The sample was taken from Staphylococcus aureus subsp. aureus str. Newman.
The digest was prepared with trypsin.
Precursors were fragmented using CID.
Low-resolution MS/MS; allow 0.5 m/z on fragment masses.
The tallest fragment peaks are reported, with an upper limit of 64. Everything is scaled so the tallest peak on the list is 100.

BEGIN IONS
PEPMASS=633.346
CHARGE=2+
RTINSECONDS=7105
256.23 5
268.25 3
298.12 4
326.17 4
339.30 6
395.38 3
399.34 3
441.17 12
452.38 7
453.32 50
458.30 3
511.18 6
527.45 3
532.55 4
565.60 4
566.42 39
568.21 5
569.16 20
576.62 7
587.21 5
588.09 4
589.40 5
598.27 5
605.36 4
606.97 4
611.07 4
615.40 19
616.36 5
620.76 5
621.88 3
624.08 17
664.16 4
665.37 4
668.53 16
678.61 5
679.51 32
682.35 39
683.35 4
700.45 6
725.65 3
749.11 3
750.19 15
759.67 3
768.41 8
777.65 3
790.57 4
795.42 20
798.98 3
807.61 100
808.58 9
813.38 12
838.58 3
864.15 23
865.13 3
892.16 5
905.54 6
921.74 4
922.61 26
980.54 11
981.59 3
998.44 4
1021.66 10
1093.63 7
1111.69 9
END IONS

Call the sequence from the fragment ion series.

Converting the precursor at m/z 633.346 (2+) to neutral mass gives 1264.677 Da.

y ladder (C-terminus first), start = water + proton (19.018):
y? 268.25: +249.23 = unidentified residues
y? 339.30: +71.05 = A
y? 453.32: +114.02 = N
y? 566.42: +113.10 = L/I
y? 679.51: +113.09 = L/I
y? 807.61: +128.10 = K/Q
y? 922.61: +115.00 = D
y? 1021.66: +99.05 = V
Interval from the last y ion to the full peptide (MH+): 244.02 = a gap that could be D + E, or F + P, or L/I + M, or M(+15.99) + P

b ions read from the N-terminal end; the starting point is a proton (1.007):
b? 587.21: +586.20 = unidentified residues
b? 700.45: +113.24 = L/I
b? 813.38: +112.93 = L/I
b? 998.44: +185.06 = a gap that could be A + N, or G + K/Q
b? 1111.69: +113.25 = L/I
Gap from the last b ion to MH+ - H2O: 135.98 = unidentified residues

Combined: [gap 244.02]VD(K/Q)LLNAL[gap 135.98]. These steps give only the mass of each gap. L is written for L/I.

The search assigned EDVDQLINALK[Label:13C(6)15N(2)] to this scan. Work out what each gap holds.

244.02: ED, 244.070 by calculation
135.98: K[Label:13C(6)15N(2)], 136.109 by calculation
Peptide mass: 1264.675 Da (calculated).

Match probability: 0.99
Fragment matches:
268.25  y_2
326.17  b_3-H2O
339.30  y_3
441.17  b_4-H2O
453.32  y_4
566.42  y_5
569.16  y_10 2+ or b_5-H2O
587.21  b_5
679.51  y_6
682.35  b_6-H2O
700.45  b_6
790.57  y_7-NH3
795.42  b_7-H2O
807.61  y_7
808.58  y_7 iso1
813.38  b_7
905.54  y_8-NH3
922.61  y_8
980.54  b_9-H2O
998.44  b_9
1021.66  y_9
1093.63  b_10-H2O
1111.69  b_10